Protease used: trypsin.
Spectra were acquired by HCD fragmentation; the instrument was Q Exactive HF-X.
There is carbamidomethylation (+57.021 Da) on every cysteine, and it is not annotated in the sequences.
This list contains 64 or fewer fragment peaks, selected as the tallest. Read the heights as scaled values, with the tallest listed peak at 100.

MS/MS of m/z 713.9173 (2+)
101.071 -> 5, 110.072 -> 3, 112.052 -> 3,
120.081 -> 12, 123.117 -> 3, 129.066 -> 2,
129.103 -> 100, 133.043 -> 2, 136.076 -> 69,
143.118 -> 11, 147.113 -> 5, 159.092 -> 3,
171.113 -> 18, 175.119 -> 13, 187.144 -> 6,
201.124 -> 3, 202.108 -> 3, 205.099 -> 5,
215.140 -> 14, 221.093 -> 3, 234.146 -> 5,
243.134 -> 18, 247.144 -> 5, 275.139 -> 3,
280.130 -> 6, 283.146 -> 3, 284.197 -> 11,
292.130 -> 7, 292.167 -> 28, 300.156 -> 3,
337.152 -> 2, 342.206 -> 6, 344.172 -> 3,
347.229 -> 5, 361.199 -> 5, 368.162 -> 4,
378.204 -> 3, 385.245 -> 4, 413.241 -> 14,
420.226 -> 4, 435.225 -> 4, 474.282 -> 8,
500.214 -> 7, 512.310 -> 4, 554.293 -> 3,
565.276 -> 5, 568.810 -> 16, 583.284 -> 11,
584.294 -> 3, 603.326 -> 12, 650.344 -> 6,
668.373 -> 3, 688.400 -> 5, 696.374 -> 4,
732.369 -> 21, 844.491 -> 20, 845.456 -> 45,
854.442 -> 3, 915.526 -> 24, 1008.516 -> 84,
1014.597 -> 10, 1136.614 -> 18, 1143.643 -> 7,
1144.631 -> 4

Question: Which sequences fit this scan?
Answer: AVLEVAGVQNVLSK
Chance of being right: 99%

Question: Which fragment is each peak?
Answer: 147.11 y1+; 234.15 y2+; 347.23 y3+; 688.40 y6+; 844.49 y8+; 915.53 y9+; 1014.60 y10+; 1143.64 y11+; 171.11 b2+; 284.20 b3+; 413.24 b4+; 512.31 b5+; 129.10 y1-H2O+; 143.12 a2+; 385.25 a4+; 101.07 imm(Q)
Another precursor seems to contribute: GAYKYLEELWR, charge 2, m/z 714.37; its peaks: 129.07 b2+; 175.12 y1+; 292.13 b3+; 361.20 y2+; 420.23 b4+; 474.28 y3+; 603.33 y4+; 696.37 b6+; 732.37 y5+; 845.46 y6+; 1008.52 y7+; 1136.61 y8+